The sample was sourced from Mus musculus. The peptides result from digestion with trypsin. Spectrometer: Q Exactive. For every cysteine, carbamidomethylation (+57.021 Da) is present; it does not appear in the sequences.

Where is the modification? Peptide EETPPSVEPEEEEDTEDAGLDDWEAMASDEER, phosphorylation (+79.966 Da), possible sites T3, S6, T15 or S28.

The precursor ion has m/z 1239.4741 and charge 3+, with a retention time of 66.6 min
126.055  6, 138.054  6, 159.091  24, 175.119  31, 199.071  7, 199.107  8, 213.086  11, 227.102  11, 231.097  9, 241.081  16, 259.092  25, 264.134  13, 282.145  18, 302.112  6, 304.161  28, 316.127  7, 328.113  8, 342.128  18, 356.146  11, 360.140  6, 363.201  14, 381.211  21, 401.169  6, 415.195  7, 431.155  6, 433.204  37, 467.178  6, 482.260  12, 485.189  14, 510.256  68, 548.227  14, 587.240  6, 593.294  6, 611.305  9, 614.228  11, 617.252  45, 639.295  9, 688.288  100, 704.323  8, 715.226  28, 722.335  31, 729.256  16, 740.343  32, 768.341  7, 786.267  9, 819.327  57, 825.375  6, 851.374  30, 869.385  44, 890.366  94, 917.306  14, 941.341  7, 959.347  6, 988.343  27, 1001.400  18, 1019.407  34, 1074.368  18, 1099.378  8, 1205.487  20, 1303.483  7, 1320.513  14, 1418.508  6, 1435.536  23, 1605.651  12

S28 is the site: EETPPSVEPEEEEDTEDAGLDDWEAMAS(ph)DEER. When tested against y5+ at 715.226, y7+ at 917.306 and y8+ at 988.343, the placement at S28 holds and the placement at T15 does not. With the modification on S28 there is a fit to y5+ at 715.226, b7+ at 740.343 and b8+ at 869.385; with it on S6 there is not. Ion(s) y5+ at 715.226, b7+ at 740.343 and b8+ at 869.385: match for S28, no match for T3.

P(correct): 99%
Peak assignments: imm. W at 159.091; y1+ at 175.119; internal-TP at 199.107; internal-EP at 227.102; a2+ at 231.097; b2-H2O+ at 241.081; b2+ at 259.092; internal-PPS-H2O at 264.134; internal-PPS at 282.145; internal-DW at 302.112; y2+ at 304.161; internal-WE at 316.127; b3-H2O+ at 342.128; internal-EPE at 356.146; b3+ at 360.140; internal-PPSV at 381.211; internal-GLDD at 401.169; y3-H2O+ at 415.195; internal-DWE at 431.155; y3+ at 433.204; internal-EPEE at 485.189; internal-PPSVE at 510.256; y4+ at 548.227; internal-PEEEE at 614.228; y5-H3PO4+ at 617.252; internal-PSVEPE at 639.295; y6-H3PO4+ at 688.288; y5+ at 715.226; b7-H2O+ at 722.335; internal-PEEEED at 729.256; b7+ at 740.343; y6+ at 786.267; y7-H3PO4+ at 819.327; b8-H2O+ at 851.374; b8+ at 869.385; y8-H3PO4+ at 890.366; y7+ at 917.306; y8+ at 988.343; y9-H3PO4+ at 1019.407; y9-H2O+ at 1099.378; y10-H3PO4+ at 1205.487; y11-H3PO4+ at 1320.513; y12-H3PO4+ at 1435.536; y14-H3PO4+ at 1605.651